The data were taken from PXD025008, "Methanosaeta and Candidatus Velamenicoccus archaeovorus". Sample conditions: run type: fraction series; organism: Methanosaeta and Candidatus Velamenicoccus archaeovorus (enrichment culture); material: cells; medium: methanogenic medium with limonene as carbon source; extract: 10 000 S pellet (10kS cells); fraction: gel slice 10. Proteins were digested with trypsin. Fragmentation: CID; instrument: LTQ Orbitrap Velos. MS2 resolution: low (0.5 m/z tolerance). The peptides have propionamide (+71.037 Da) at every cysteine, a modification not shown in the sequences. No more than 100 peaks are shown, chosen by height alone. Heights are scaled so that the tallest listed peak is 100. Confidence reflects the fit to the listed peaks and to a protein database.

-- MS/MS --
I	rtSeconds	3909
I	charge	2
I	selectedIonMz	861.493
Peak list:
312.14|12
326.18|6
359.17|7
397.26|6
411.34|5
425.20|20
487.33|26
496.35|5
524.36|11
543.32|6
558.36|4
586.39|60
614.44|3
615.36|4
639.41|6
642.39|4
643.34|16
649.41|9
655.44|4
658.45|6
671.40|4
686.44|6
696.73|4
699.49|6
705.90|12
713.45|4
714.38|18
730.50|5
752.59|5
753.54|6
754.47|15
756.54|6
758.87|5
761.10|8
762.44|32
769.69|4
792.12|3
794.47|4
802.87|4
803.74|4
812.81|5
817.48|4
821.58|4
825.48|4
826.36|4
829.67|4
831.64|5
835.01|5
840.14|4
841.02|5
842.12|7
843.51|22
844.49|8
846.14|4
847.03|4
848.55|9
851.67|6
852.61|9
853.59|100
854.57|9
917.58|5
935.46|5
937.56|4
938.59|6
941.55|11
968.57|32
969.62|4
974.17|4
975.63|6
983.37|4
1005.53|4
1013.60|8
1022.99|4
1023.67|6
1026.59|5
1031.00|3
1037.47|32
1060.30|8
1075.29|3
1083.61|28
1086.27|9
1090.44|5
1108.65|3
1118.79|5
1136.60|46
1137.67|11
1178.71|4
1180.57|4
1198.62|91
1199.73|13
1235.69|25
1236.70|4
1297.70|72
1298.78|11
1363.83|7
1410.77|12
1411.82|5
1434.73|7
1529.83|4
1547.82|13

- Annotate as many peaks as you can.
  359.17 [y3 +ALR] | 487.33 [y4 +Q] | 586.39 [y5 +V] | 699.49 [y6 +I] | 756.54 [y7 +G] | 853.59 [y8 +P] | 968.57 [y9 +D] | 1083.61 [y10 +D] | 1198.62 [y11 +D] | 1297.70 [y12 +V] | 649.41 [y12++] | 1410.77 [y13 +I] | 705.90 [y13++] | 762.44 [y14++ +L] | 312.14 [b3 +VVL] | 425.20 [b4 +I] | 524.36 [b5 +V] | 639.41 [b6 +D] | 754.47 [b7 +D] | 1023.67 [b10 +DPG] | 1136.60 [b11 +I] | 1235.69 [b12 +V] | 1363.83 [b13 +Q] | 1434.73 [b14 +A] | 1547.82 [b15 +L] | 1180.57 [y11-H2O] | 1005.53 [b10-H2O] | 1529.83 [b15-H2O] | 397.26 [a4] | 496.35 [a5] | 1108.65 [a11] | 852.61 [p-H2O++] | 854.57 [y8 isotope] | 969.62 [y9 isotope] | 1137.67 [b11 isotope] | 1199.73 [y11 isotope] | 1236.70 [b12 isotope] | 1298.78 [y12 isotope] | 1411.82 [y13 isotope]

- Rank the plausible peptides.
  VVLIVDDDPGIVQALR 0.99

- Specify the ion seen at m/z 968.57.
  m/z 968.57 is y9: the last 9 residues (DPGIVQALR), charge 1+.

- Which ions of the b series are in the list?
  b3, b4, b5, b6, b7, b10, b11, b12, b13, b14 and b15.

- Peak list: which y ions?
  y3, y4, y5, y6, y7, y8, y9, y10, y11, y12, y13 and y14.